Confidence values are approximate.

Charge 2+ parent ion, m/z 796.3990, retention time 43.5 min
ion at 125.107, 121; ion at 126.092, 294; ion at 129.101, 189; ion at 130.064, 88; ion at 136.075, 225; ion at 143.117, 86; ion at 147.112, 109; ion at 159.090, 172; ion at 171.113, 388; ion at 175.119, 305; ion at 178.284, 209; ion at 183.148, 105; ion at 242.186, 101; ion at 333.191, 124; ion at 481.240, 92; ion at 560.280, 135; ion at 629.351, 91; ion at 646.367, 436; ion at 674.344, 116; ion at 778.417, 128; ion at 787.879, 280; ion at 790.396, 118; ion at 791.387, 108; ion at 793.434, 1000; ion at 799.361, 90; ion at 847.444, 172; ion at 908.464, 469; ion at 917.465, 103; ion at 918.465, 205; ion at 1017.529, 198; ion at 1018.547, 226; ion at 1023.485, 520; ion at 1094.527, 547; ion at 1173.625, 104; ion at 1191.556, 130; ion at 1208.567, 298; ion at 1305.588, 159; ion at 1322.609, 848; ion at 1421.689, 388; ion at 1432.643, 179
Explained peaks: y1 +R at 175.119 | y5 at 646.367 | y6 +F at 793.434 | y7 +D at 908.464 | y8 +D at 1023.485 | y9 +A at 1094.527 | y10 +N at 1208.567 | y11 +N at 1322.609 | y12 +V at 1421.689 | b1 +[Acetyl]-K at 171.113 | b7 at 799.361 | y10-NH3 at 1191.556 | y11-NH3 at 1305.588 | b4-NH3 at 481.240 | a1 at 143.117 | a2 at 242.186 | prec-NH3++ at 787.879
ID: [Acetyl]-KVNNADDFPNLFR
Assignment confidence: highly likely, 90%
Lower-ranked matches: none found
Modified residues: acetylation on the N-terminus
Formula: C71H106N20O22
Mass error: +2.8 ppm
Intensity explained: 64%
Backbone bonds with an ion: 9 of 12
Taxon: Mus musculus

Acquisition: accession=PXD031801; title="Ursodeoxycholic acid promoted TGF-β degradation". Source organism: Mus musculus. Recorded for this sample: strain: HEK293T; material: immunoprecipitate from cells. Proteins were cut into peptides with trypsin. Mass spectrometer Orbitrap Fusion Lumos, fragmentation HCD.